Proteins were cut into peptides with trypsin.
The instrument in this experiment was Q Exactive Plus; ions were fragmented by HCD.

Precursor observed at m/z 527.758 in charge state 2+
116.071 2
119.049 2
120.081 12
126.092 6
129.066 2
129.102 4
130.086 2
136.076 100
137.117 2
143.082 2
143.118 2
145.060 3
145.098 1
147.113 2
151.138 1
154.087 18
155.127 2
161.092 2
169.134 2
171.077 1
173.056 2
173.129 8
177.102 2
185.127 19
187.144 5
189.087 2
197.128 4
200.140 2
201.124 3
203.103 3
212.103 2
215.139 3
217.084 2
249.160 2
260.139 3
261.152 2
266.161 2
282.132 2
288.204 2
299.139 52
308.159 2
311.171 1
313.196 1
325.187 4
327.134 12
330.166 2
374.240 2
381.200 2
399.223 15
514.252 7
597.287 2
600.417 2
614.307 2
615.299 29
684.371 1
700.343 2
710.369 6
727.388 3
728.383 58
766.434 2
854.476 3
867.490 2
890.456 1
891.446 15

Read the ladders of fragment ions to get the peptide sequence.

The neutral mass calculated from the precursor m/z 527.758 and charge 2+ is 1053.501 Da.

Stepping through the y ions from the C-terminus, beginning from water plus a proton (19.018):
y1 185.127: +166.109 = R(+10.01)
y3 399.223: +214.096 = a gap consistent with D + V
y4 514.252: +115.029 = D
y5 615.299: +101.047 = T
y6 728.383: +113.084 = L/I
y7 891.446: +163.063 = Y
Going from the last y ion to the whole peptide (MH+): 163.06 = Y

Result: YYLTD[gap 214.096]R[Label:13C(6)15N(4)], incomplete where a mass is shown. L is written for L/I.

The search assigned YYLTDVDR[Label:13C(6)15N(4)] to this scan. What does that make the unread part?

VD weighs 214.095, for the gap of 214.096.
The peptide's calculated mass is 1053.501 Da.

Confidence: very high, 99%
Explained peaks:
imm Y	136.08
y1+	185.13
int. LT-CO	187.14
int. TD-CO	189.09
int. LT-H2O	197.13
int. LT	215.14
int. TD	217.08
a2+	299.14
b2+	327.13
int. LTD	330.17
y3+	399.22
y4+	514.25
y5-H2O+	597.29
y5+	615.30
y6-H2O+	710.37
y6+	728.38
y7+	891.45